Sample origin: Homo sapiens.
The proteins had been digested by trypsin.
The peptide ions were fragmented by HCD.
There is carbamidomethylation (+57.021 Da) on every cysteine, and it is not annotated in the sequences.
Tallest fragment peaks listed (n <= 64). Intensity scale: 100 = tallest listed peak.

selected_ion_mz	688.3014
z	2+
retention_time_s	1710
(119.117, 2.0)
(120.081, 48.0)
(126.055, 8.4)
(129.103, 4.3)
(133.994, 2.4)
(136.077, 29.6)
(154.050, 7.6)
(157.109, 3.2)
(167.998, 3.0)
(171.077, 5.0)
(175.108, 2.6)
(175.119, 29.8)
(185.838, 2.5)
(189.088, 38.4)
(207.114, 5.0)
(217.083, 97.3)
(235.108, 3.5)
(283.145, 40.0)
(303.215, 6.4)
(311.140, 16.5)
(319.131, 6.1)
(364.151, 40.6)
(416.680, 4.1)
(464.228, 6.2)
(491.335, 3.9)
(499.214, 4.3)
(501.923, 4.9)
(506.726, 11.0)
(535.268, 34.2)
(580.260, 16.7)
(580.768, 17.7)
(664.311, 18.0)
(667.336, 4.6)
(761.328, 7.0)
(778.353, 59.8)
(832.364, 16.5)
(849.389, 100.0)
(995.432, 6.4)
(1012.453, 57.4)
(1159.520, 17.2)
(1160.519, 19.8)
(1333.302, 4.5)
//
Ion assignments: 175.12 = y1 | 303.22 = y2 | 778.35 = y6 | 849.39 = y7 | 1012.45 = y8 | 506.73 = y8^2+ | 1159.52 = y9 | 580.26 = y9^2+ | 217.08 = b2 | 364.15 = b3 | 157.11 = y1-H2O | 761.33 = y6-NH3 | 832.36 = y7-NH3 | 416.68 = y7-NH3^2+ | 995.43 = y8-NH3 | 189.09 = a2 | 207.11 = internal-YA-CO | 235.11 = internal-YA | 283.15 = internal-FY-CO | 311.14 = internal-FY | 120.08 = imm(F) | 136.08 = imm(Y) | 1160.52 = y9 iso1
Ranking:
  SEFYAN(+0.98)EACKR (0.99)
Modifications: deamidation on N6
Chemical formula: C58H86N16O21S
Theoretical neutral mass: 1374.5874 Da
Precursor mass error: +0.6 ppm
Explained intensity: 83%
Cleavages seen: 6 of 10
Precursor neutral mass: 1374.588 Da